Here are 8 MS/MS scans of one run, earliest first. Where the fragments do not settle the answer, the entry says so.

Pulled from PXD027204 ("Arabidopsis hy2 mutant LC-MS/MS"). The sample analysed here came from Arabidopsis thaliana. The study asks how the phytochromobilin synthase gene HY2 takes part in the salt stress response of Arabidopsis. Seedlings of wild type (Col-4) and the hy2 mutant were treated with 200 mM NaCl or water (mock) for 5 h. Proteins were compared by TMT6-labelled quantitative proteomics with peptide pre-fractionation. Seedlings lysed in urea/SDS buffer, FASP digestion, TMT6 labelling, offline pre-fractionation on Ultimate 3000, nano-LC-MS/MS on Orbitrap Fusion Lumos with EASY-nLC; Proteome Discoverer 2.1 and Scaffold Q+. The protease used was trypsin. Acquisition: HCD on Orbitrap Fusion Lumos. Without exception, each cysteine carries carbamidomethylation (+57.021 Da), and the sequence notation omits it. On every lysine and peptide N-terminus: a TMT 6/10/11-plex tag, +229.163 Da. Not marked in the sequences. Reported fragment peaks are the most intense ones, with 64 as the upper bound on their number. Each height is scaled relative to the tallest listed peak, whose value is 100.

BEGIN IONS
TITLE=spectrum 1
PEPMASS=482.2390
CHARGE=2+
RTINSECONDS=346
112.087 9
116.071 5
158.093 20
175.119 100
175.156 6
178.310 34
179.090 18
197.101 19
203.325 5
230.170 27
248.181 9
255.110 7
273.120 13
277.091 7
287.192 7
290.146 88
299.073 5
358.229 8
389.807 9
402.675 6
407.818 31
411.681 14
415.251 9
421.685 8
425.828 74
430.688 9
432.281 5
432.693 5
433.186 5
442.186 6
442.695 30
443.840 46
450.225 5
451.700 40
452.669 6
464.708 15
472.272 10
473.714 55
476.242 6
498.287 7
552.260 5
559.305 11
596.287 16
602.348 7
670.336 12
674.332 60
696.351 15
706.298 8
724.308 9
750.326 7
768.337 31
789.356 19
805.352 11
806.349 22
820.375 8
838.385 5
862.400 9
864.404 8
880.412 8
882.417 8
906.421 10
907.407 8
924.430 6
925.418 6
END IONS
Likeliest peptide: GQGSDDR, 75%
Peak identities: imm(R-NH3) = 112.087 | y1-NH3 = 158.093 | y1 = 175.119 | whole tag = 230.170 | y2-NH3 = 273.120 | b1 = 287.192 | y2 = 290.146 | b2 = 415.251 | b3 = 472.272 | b4 = 559.305 | b5 = 674.332 | b6 = 789.356

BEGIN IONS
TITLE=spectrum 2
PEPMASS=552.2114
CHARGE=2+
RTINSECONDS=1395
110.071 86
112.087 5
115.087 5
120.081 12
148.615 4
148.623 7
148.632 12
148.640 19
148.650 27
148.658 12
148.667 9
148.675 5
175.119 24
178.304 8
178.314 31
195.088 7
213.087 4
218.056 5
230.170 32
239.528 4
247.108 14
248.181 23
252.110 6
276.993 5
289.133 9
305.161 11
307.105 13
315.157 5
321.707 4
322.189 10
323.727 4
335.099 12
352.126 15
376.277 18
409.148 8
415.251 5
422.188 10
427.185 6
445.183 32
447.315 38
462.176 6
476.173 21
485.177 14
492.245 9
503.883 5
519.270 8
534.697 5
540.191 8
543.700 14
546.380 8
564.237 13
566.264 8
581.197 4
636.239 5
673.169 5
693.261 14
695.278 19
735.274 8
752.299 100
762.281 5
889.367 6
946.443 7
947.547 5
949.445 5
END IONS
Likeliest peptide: none found

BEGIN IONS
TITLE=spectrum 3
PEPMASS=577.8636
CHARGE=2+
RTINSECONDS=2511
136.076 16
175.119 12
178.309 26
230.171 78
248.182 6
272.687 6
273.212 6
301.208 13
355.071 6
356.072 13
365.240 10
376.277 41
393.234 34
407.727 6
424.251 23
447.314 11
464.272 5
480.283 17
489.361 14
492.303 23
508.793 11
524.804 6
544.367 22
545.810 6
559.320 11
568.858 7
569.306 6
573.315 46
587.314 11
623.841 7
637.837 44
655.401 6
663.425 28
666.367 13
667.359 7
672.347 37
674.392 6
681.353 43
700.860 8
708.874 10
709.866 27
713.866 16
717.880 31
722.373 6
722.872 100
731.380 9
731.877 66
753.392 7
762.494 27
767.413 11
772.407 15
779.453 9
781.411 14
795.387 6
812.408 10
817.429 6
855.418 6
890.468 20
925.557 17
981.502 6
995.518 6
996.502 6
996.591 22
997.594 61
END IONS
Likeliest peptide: not identified

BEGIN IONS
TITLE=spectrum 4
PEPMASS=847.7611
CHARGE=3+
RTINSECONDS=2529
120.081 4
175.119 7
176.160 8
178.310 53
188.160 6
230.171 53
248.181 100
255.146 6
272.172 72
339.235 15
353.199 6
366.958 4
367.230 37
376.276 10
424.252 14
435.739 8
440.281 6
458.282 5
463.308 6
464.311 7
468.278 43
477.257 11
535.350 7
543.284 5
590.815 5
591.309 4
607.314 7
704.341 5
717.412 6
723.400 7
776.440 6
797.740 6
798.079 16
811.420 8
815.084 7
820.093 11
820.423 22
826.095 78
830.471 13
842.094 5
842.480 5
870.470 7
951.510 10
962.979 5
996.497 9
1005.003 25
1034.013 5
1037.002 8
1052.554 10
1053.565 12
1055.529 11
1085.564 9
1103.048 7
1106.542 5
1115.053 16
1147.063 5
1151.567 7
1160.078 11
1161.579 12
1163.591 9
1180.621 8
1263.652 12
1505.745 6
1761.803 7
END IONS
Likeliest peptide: no peptide assigned

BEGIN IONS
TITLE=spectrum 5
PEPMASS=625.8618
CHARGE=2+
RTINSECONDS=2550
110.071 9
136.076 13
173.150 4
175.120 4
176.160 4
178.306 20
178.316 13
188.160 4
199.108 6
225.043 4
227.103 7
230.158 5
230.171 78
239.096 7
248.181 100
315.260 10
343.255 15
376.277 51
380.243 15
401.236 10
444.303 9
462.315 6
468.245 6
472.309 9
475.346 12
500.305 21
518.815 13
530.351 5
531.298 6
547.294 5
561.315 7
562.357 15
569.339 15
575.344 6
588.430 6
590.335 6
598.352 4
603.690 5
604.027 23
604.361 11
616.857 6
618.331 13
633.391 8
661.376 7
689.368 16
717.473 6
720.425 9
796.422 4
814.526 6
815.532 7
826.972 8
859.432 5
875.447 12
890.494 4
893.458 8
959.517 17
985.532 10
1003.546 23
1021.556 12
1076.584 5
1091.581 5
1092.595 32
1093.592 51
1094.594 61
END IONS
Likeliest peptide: DTTAAWK, 25%
Peak identities: whole tag = 230.171 | y1 = 376.277 | b3 = 547.294 | y2 = 562.357 | a4 = 590.335 | p-H2O(2+) = 616.857 | b4 = 618.331 | y3 = 633.391 | a5 = 661.376 | b5 = 689.368 | b6 = 875.447

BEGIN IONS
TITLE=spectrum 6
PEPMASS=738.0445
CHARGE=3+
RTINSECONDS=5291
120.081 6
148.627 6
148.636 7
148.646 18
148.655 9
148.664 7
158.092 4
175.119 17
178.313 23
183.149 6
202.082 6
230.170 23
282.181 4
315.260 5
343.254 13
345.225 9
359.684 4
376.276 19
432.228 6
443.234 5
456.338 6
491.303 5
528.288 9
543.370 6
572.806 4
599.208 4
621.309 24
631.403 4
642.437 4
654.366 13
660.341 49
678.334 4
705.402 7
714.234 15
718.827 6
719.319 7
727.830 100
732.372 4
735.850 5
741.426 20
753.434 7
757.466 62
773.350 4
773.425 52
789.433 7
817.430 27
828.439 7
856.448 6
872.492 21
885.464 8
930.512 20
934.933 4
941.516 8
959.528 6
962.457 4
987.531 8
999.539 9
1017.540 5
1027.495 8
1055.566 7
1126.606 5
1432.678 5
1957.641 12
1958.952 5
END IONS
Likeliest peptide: no reliable match

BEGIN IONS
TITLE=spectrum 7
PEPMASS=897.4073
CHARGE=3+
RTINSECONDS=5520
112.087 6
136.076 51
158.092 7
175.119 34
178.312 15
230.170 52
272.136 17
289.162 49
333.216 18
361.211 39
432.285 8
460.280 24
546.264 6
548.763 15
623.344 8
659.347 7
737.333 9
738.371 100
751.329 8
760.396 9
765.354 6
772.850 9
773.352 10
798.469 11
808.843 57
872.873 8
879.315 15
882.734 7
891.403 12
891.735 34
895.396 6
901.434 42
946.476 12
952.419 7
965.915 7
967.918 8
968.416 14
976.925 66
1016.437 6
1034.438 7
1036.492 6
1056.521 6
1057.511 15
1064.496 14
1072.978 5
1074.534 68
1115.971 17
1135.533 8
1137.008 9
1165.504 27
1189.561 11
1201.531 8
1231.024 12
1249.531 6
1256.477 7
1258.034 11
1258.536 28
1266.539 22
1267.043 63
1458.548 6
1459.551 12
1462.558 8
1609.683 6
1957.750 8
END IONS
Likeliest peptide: none found

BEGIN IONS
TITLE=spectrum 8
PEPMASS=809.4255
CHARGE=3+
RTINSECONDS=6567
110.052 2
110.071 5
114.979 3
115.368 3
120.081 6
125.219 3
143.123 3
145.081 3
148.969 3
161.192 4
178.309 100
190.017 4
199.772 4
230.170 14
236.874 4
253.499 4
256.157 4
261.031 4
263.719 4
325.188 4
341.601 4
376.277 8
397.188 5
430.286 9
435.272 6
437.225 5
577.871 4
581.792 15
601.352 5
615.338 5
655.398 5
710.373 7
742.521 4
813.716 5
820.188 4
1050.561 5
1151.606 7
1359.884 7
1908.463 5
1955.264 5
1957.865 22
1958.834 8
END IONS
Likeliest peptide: no reliable match